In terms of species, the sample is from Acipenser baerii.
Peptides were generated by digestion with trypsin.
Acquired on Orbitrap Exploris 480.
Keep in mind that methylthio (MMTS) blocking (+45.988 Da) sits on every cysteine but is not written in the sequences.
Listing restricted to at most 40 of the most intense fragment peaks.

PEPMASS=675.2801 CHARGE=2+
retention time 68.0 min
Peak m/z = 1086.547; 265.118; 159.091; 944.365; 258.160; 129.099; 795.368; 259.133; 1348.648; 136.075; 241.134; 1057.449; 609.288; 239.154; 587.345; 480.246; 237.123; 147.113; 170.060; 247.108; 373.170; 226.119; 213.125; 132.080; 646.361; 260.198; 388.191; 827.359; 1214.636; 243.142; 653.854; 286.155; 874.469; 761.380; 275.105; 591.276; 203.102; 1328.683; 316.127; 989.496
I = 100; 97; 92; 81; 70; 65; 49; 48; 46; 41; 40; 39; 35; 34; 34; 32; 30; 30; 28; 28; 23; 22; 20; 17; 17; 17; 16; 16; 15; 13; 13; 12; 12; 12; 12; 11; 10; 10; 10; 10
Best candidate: EYLCWEGEFK
Reliability: very strong
Modified residues: only the fixed ones; Formula: C62H84N12O18S2; Precursor error: -0.9 ppm; Explained intensity: 42%; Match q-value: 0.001; Protein match: Elongation factor 1-gamma-A-like (eef1g, A0AAD8CGI8); Protein positions: 386-395; Neutral mass: 1348.546 Da; Order taken from the database: E1-Y2, G7-F9
Fragment matches: y1 (147.113) | y4 (480.246) | y5 (609.288) | y6 (795.368) | y7 (944.365) | y8 (1057.449) | y5-H2O (591.276) | b2-H2O (275.105) | b3-H2O (388.191) | a2 (265.118) | internal WE (316.127) | imm(Y) (136.075) | imm(W) (159.091)